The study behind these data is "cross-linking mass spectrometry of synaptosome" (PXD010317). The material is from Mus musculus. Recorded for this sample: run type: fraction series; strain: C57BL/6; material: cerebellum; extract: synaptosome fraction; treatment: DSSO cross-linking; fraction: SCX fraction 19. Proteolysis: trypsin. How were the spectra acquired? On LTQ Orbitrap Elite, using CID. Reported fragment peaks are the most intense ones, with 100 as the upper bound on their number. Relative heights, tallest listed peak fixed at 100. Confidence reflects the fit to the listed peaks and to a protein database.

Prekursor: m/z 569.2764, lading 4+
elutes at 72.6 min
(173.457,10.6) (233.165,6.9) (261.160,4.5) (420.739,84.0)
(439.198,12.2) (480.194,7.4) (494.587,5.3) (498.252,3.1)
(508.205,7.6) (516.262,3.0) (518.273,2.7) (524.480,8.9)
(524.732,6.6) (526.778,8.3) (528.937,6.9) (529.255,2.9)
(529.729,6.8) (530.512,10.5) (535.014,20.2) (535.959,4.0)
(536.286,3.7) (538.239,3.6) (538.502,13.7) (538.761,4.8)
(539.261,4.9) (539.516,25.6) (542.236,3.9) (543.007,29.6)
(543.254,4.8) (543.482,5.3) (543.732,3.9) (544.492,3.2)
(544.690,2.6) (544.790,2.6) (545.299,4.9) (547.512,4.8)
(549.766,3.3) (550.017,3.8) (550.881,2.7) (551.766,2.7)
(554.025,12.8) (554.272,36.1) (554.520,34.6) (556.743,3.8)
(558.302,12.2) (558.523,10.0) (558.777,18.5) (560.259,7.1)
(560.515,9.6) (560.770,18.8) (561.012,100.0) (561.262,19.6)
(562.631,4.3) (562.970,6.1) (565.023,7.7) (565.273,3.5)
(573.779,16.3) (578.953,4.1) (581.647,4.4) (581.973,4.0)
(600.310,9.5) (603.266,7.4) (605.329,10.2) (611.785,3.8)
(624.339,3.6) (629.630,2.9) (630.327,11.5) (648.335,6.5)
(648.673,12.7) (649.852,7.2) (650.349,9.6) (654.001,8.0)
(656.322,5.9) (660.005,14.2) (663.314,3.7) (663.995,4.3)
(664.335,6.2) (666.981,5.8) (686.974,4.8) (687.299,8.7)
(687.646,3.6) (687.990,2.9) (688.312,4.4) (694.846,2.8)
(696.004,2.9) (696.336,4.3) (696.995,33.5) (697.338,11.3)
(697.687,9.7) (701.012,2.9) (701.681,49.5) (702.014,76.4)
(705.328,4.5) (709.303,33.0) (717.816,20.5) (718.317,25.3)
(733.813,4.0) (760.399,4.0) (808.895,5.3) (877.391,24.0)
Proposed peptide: (carb)-QC(cam)EAHLGHVFPDGPKPTGQR
ID confidence: weak
Neutral mass: 2273.076 Da
Fragment assignments: {"y5": 558.302, "y8(2+) +GPK": 420.739, "y10(2+) +PD": 526.778, "y11(2+) +F": 600.310, "y12(2+) +V": 649.852, "y14(3+) +GH": 498.252, "y15(3+) +L": 535.959, "y16(3+) +H": 581.647, "y17(3+) +A": 605.329, "y18(3+) +E": 648.335, "y19(3+) +C(cam)": 701.681, "b9(2+)": 538.239, "b10(2+) +F": 611.785, "b12(2+) +PD": 717.816, "y10-NH3(2+)": 518.273, "b8-NH3(2+)": 480.194, "b9-NH3(2+)": 529.729, "b10-NH3(2+)": 603.266, "b12-NH3(2+)": 709.303, "p-NH3(4+)": 565.023, "p-NH3(4+) M+1": 565.273, "y18(3+) M+1": 648.673, "y12(2+) M+1": 650.349, "y19(3+) M+1": 702.014, "b12(2+) M+1": 718.317}